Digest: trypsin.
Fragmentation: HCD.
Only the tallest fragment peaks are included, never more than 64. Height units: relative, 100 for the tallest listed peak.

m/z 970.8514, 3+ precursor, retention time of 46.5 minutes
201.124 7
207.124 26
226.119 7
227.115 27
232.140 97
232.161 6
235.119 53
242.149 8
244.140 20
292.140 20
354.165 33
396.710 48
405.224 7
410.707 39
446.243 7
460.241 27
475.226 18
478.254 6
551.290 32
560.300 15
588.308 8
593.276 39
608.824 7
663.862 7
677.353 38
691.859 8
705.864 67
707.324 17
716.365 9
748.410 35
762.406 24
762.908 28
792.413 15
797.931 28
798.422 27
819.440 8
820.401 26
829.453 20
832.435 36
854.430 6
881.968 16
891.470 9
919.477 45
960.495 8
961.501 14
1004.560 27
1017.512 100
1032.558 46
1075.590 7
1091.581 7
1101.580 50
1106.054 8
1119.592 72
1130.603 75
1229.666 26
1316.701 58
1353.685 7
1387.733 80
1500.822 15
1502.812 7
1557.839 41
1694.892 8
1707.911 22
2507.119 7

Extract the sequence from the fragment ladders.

The precursor m/z of 970.8514 at charge 3+ translates to a neutral mass of 2909.532 Da.

y series from the C-terminal end, starting value H2O + H+ (19.018):
y2 232.140: +213.122 = a gap that fits G + R, or N + V (order open)
y 475.226: +243.086 = a gap that fits D + Q, or E + N, or G + W (order open)
y 588.308: +113.082 = L/I
y 716.365: +128.057 = Q
y 829.453: +113.088 = L/I
y 960.495: +131.042 = M
y 1017.512: +57.017 = G
y 1130.603: +113.091 = L/I
y 1229.666: +99.063 = V
y 1316.701: +87.035 = S
y 1387.733: +71.032 = A
y 1500.822: +113.089 = L/I
y 1557.839: +57.017 = G
y 1694.892: +137.053 = H
What is left from the last y ion to MH+: 1215.65 = a gap of unknown composition

b ladder from the N-terminus, baseline proton = 1.007:
b2 244.140: +243.133 = a gap that fits D + K, or R + S (order open)
b4 478.254: +234.114 = a gap that fits A + Y, or F + S, or H + P (order open)
b5 593.276: +115.022 = D
b6 707.324: +114.048 = N
b7 820.401: +113.077 = L/I
b8 919.477: +99.076 = V
b9 1032.558: +113.081 = L/I
b10 1119.592: +87.034 = S
b12 1353.685: +234.093 = a gap that fits A + Y, or F + S, or H + P (order open)

Between the cleavages of b 1119.592 and y 1694.892, by the precursor mass: 97.06 = P

What the steps support is [243.133][234.114]DNLVLSPHGLASVLGMLQL[243.086][213.122]; they leave the rest open. Any L could be I.

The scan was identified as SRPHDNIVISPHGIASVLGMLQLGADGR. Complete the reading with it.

SR weighs 243.133, for the gap of 243.133.
PH weighs 234.112, for the gap of 234.114.
GAD weighs 243.086, for the gap of 243.086.
GR weighs 213.123, for the gap of 213.122.
Whole peptide: calculated 2909.529 Da, measured 2909.532.

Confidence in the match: 99%
Fragment matches: y10 at 1017.512, y2 at 232.140, y14 at 1387.733, y11 at 1130.603, b10 at 1119.592, b13++ at 705.864, y13 at 1316.701, int(PH) at 235.119, b10-H2O at 1101.580, b9 at 1032.558, b8 at 919.477, y16 at 1557.839, b5 at 593.276, b7++ at 410.707, b12++ at 677.353, b16-H2O++ at 832.435, b6++ at 354.165, b10-H2O++ at 551.290, b14++ isotope at 762.908, b15++ at 797.931, b2-NH3 at 227.115, b8++ at 460.241, a9 at 1004.560, int(PH-CO) at 207.124, y12 at 1229.666, b7 at 820.401, b14++ at 762.406, int(PHG) at 292.140, b2 at 244.140, y8 at 829.453, y5 at 475.226, b6 at 707.324, b17-H2O++ at 881.968, y15 at 1500.822, b10++ at 560.300, a7 at 792.413, y7 at 716.365, y9 at 960.495, y17 at 1694.892, int(LQ) at 242.149, y6 at 588.308, int(IS) at 201.124, b12 at 1353.685, int(PHGI) at 405.224, b11++ at 608.824, b4 at 478.254